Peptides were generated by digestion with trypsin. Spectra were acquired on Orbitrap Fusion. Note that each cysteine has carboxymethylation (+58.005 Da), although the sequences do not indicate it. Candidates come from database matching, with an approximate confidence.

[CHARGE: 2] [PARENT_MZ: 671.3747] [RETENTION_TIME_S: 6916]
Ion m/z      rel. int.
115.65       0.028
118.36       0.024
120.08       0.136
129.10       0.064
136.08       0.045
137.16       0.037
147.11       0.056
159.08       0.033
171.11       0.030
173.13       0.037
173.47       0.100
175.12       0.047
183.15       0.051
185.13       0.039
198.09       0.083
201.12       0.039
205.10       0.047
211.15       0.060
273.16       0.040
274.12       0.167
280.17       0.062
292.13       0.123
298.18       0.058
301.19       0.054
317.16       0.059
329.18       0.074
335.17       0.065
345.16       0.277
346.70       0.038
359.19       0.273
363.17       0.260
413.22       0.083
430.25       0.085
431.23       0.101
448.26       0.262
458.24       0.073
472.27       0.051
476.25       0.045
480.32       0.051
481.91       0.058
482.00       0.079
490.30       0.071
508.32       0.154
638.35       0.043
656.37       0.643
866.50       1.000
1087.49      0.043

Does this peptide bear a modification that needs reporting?
No.

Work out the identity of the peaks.
- 147.11: y1
- 359.19: y3
- 472.27: y4
- 656.37: y6
- 866.50: y8
- 205.10: b2
- 292.13: b3
- 363.17: b4
- 476.25: b5
- 129.10: y1-H2O
- 638.35: y6-H2O
- 274.12: b3-H2O
- 345.16: b4-H2O
- 458.24: b5-H2O
- 335.17: a4
- 448.26: a5
- 159.08: internal SA
- 183.15: internal IP-CO
- 185.13: internal AI
- 211.15: internal IP
- 280.17: internal IPS-H2O
- 298.18: internal IPS
- 329.18: internal GSAI
- 508.32: internal PIPSL
- 120.08: Imm-F

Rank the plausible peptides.
FGSAIPIPSLPDK [99%]

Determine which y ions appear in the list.
y1, y3, y4, y6 and y8.

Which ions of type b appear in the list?
b2, b3, b4 and b5.

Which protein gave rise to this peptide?
Sorting nexin-9 (SNX9, Q9Y5X1), residues 301 to 313.